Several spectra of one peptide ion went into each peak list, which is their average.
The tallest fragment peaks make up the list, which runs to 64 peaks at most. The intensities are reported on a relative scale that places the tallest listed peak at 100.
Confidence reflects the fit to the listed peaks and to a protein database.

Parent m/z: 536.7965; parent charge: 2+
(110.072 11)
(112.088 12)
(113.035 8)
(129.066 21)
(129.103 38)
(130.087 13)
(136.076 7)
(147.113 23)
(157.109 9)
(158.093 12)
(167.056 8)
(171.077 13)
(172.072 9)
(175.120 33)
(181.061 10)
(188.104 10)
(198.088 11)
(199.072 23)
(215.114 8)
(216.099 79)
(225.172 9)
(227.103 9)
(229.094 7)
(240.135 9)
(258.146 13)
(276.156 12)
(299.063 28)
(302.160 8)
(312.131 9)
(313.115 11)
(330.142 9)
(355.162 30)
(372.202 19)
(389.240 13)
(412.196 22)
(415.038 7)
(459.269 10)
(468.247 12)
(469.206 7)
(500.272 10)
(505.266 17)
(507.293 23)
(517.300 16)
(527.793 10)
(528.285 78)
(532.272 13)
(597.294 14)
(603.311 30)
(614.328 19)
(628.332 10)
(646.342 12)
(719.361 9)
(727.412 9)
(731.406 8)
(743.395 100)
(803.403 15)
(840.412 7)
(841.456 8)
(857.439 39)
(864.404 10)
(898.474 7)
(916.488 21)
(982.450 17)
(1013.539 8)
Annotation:
Imm-R-NH3: 112.088
y1-H2O: 157.109
y1-NH3: 158.093
y1: 175.120
y2-NH3: 215.114
y4: 459.269
precursor-H2O^2+: 527.793
precursor-NH3^2+: 528.285
b5: 614.328
b6: 727.412
y7: 803.403
b7: 841.456
b8: 898.474
y8: 916.488
Candidate: RLSQELNGR, probability 0.99
Modified residues: none | Theoretical neutral mass: 1071.5785 Da | Explained intensity: 23% | Bonds covered: 6 of 8 | Residues whose order the peaks leave open: S3-E5

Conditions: In terms of species, the sample is from Escherichia coli. Fragmentation by HCD.